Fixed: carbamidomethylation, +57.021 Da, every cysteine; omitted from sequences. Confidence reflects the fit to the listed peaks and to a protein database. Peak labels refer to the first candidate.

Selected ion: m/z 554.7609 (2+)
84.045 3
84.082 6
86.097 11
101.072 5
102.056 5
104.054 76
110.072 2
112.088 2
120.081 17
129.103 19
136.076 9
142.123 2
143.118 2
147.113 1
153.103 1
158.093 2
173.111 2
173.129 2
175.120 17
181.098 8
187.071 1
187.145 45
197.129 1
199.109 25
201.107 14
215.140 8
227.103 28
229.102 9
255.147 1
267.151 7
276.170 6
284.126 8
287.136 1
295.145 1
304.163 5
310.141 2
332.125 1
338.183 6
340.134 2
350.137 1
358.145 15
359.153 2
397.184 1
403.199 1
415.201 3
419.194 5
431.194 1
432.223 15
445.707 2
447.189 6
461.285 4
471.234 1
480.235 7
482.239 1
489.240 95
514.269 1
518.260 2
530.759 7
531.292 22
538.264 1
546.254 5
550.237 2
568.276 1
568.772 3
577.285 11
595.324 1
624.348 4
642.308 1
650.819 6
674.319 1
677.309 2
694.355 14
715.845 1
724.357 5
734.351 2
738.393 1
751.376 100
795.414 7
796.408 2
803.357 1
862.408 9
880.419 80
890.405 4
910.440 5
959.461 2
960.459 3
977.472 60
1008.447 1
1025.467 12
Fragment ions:
751.376,y6
489.240,y8²⁺
880.419,y7
104.054,imm M
977.472,y8
227.103,int(PE)
199.109,int(PE-CO)
531.292,y4
175.120,y1
432.223,y3
358.145,b3
694.355,y5
201.107,a2
862.408,y7-H2O
136.076,imm Y
229.102,b2
284.126,int(PEG)
480.235,y8-H2O²⁺
447.189,int(PEGY)
102.056,imm E
101.072,imm Q
304.163,y2
84.045,imm E-H2O
959.461,y8-H2O
158.093,y1-NH3
112.088,imm R-NH3
734.351,y6-NH3
340.134,b3-H2O
350.137,int(EGY)
287.136,y2-NH3
674.319,int(PEGYVQ)
187.071,int(EG)
514.269,y4-NH3
332.125,int(EGY-H2O)
Likeliest peptide: MPEGYVQER
Assignment confidence: 99%
Could also be: none found
Modifications: none
Monoisotopic mass: 1107.5019 Da
Backbone bonds with an ion: 8 of 8
Protein match: Green fluorescent protein (GFP, P42212)
Observed mass: 1107.507 Da
Stretches of unproven order: none

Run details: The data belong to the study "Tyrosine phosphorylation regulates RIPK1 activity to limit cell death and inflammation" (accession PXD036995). Sample: Homo sapiens. Experimental condition: strain: HEK293T; material: cells; genotype: overexpression of Flag-tagged human RIPK1; treatment: anti-Flag pull-down of Flag-RIPK1; extract: anti-Flag immunoprecipitate, in-gel tryptic digest. Enzymatic digestion was performed using trypsin. Acquired on Orbitrap Fusion with HCD.